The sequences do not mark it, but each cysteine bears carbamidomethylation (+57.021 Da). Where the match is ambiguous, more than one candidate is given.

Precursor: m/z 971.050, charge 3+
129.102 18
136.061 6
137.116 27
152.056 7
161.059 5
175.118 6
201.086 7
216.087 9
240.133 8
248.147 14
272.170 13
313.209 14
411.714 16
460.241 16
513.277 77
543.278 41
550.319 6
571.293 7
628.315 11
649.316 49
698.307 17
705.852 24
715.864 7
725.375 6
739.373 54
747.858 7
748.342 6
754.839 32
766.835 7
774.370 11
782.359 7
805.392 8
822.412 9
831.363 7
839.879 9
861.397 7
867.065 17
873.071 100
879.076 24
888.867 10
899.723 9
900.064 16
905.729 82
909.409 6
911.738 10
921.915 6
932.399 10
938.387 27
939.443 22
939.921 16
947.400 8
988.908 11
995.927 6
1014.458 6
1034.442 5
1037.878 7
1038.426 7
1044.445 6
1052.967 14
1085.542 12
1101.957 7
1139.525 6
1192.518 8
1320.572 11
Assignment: unknown
Measured neutral mass: 2910.128 Da

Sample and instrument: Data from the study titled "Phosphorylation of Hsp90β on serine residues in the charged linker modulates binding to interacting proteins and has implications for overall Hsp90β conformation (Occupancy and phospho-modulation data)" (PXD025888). The sample was taken from Homo sapiens. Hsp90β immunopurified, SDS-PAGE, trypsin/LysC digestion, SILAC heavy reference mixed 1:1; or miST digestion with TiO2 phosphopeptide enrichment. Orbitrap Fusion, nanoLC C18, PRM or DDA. Tandem mass spectra were obtained on Orbitrap Fusion.